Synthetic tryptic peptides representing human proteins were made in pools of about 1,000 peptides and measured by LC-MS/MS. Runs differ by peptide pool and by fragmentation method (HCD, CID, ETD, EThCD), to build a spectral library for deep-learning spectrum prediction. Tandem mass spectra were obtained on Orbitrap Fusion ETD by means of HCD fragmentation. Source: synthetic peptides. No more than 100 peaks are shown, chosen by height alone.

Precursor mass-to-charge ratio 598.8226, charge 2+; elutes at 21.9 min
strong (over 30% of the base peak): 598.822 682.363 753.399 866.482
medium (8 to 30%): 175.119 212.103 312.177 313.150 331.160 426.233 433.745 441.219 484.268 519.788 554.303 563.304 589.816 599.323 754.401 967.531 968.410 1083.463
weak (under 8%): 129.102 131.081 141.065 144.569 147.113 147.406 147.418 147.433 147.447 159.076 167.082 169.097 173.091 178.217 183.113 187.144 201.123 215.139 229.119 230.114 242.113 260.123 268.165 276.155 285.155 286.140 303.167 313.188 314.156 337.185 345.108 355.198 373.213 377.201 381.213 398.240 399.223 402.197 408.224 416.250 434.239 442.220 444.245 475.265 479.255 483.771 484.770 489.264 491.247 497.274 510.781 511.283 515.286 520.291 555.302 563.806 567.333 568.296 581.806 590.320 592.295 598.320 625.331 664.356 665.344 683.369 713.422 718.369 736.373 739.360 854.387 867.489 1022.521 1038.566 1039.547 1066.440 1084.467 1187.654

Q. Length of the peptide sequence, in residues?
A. 11 amino acid residues.

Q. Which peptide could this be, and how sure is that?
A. ASATIAQIEHR (prob. 99%)

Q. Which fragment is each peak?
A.
y1	175.119
y2	312.177
y3	441.219
y4	554.303
y5	682.363
y6	753.399
y6 2+	377.201
y7	866.482
y7 2+	433.745
y8	967.531
y8 2+	484.268
y9	1038.566
y9 2+	519.788
y10 2+	563.304
b2	159.076
b3	230.114
b4	331.160
b5	444.245
b6	515.286
b10	1022.521
y5-H2O	664.356
y6-NH3	736.373
y8-H2O 2+	475.265
y9-H2O 2+	510.781
b2-H2O	141.065
b3-H2O	212.103
b4-H2O	313.150
b5-H2O	426.233
b6-H2O	497.274
b7-H2O	625.331
a2	131.081
a4	303.167
a5	416.250
p-H2O 2+	589.816
p 2+	598.822
int. AT	173.091
int. TI-CO	187.144
int. TI	215.139
int. SAT-H2O	242.113
int. SAT	260.123
int. IAQ	313.188
int. SATI	373.213
b4-H2O M+1	314.156
y7 2+ M+1	434.239
y3 M+1	442.220
y8 2+ M+1	484.770
y9-H2O 2+ M+1	511.283
y9 2+ M+1	520.291
y4 M+1	555.302
y10 2+ M+1	563.806
p-H2O 2+ M+1	590.320
p 2+ M+1	599.323
y5 M+1	683.369
y6 M+1	754.401
y7 M+1	867.489